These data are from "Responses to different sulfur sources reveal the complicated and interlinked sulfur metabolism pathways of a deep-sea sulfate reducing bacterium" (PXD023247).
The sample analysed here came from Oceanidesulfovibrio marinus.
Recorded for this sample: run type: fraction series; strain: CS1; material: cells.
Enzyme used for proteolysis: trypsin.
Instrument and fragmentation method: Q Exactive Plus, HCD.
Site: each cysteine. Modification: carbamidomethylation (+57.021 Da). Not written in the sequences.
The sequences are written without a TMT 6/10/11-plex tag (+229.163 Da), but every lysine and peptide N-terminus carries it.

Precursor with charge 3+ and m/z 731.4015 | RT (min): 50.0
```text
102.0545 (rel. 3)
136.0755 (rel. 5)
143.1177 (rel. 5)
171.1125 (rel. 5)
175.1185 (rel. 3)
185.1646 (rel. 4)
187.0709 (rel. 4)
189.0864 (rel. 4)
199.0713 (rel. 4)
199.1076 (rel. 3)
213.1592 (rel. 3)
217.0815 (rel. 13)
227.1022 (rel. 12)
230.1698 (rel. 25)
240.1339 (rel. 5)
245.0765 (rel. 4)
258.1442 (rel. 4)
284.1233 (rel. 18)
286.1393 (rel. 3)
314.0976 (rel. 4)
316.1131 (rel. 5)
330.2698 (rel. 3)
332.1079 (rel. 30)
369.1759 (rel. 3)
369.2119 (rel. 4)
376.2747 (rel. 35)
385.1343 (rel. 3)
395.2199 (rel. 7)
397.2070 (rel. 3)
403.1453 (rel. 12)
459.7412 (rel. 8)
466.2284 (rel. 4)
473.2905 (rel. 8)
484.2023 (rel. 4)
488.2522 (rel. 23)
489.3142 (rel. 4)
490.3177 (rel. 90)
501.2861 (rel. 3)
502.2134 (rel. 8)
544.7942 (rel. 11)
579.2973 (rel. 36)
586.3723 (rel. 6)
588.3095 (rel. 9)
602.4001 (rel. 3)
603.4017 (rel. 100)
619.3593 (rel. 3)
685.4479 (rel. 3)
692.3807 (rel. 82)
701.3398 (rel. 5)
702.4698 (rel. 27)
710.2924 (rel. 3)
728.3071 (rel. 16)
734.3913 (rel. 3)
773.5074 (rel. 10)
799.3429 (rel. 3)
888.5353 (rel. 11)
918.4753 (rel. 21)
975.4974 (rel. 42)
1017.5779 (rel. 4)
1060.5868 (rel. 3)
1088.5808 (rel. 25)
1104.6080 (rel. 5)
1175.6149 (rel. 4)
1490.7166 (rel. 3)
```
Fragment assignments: immonium E at 102.0545, internal GL-28 at 143.1177, internal GL at 171.1125, internal VL-28 at 185.1646, internal EG at 187.0709, internal SE-28 at 189.0864, internal SE-18 at 199.0713, internal PE-28 at 199.1076, internal VL at 213.1592, internal SE at 217.0815, internal PE at 227.1022, intact tag at 230.1698, internal GLS-18 at 240.1339, internal ED at 245.0765, internal GLS at 258.1442, internal PEG at 284.1233, internal DAV at 286.1393, internal SED-18 at 314.0976, internal EDA at 316.1131, internal SED at 332.1079, y1 at 376.2747, internal LPEG at 397.2070, internal SEDA at 403.1453, y2-17 at 473.2905, y2 at 490.3177, b3 at 579.2973, y3-17 at 586.3723, y3 at 603.4017, y4-17 at 685.4479, b4 at 692.3807, y4 at 702.4698, y5 at 773.5074, y6 at 888.5353, b6 at 918.4753, b7 at 975.4974, y7 at 1017.5779, a8 at 1060.5868, b8 at 1088.5808, y8 at 1104.6080, b9 at 1175.6149, b12 at 1490.7166
Peptide call: SFDLPEGLSEDAVLNK (prob. 0.99)
Chemical formula: C92[13C]8H160N20[15N]2O32
Error: +2.2 ppm
Matched intensity: 83%
Taxon: Oceanidesulfovibrio marinus
Residues whose order the peaks leave open: S1-D3, P5-E6